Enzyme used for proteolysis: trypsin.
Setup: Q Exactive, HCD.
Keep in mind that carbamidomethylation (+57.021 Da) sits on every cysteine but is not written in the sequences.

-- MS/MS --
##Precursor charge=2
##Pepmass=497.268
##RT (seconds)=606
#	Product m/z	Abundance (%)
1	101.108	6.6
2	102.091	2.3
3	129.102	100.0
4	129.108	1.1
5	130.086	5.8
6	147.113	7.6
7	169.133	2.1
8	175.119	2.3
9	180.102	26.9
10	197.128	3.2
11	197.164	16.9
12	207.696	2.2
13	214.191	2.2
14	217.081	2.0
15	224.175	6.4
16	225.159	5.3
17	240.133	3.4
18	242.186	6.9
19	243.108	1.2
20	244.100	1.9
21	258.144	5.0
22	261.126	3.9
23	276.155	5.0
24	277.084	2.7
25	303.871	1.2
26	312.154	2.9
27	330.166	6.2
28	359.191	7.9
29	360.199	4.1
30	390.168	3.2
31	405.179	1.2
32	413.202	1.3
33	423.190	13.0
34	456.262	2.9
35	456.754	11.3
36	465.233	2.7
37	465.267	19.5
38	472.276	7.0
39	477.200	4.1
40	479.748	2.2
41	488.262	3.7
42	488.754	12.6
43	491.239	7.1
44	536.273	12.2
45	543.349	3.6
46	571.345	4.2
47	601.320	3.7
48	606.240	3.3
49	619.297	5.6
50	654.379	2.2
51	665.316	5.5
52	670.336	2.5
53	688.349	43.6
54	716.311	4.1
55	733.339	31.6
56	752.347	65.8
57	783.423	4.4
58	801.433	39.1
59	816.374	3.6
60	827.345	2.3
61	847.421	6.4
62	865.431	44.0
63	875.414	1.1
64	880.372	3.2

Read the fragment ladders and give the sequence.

The neutral mass calculated from the precursor m/z 497.268 and charge 2+ is 992.521 Da.

y-ion ladder, read starting at the C-terminus, from H2O plus a proton (19.018):
y1 147.113: +128.095 = K
y2 276.155: +129.042 = E
y3 423.190: +147.035 = M(+15.99)
y4 536.273: +113.083 = L/I
y5 665.316: +129.043 = E
y6 752.347: +87.031 = S
y7 865.431: +113.084 = L/I
From the last y ion up to MH+: 128.10 = K

The b series goes from the N-terminus, and its starting value is a proton (1.007):
b2 242.186: +241.179 = a gap that fits K + L/I (order open)
b? 571.345: +329.159 = a gap that this step does not resolve
b? 847.421: +276.076 = a gap that fits E + M(+15.99) (order open)
Gap between the last b ion and the whole peptide (MH+, less water): 128.10 = K

The peptide that matches is KLSEIM[Oxidation]EK, with a calculated mass of 992.521 Da. Telling L from I takes more than these masses.

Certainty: 99%
Ions assigned:
m/z 129.10: y1-H2O
m/z 752.35: y6
m/z 865.43: y7
m/z 688.35: y6-CH4SO
m/z 801.43: y7-CH4SO
m/z 465.27: parent-CH4SO++
m/z 423.19: y3
m/z 488.75: parent-NH3++
m/z 536.27: y4
m/z 359.19: y3-CH4SO
m/z 147.11: y1
m/z 472.28: y4-CH4SO
m/z 242.19: b2
m/z 101.11: a1
m/z 224.18: b2-H2O
m/z 847.42: b7
m/z 330.17: int LSE
m/z 130.09: y1-NH3
m/z 665.32: y5
m/z 225.16: b2-NH3
m/z 276.16: y2
m/z 258.14: y2-H2O
m/z 783.42: b7-CH4SO
m/z 571.35: b5
m/z 477.20: int SEIM[Oxidation]
m/z 601.32: y5-CH4SO
m/z 488.26: parent-H2O++
m/z 543.35: a5
m/z 390.17: int EIM[Oxidation]
m/z 312.15: int LSE-H2O
m/z 214.19: a2
m/z 654.38: b6-CH4SO
m/z 405.18: y3-H2O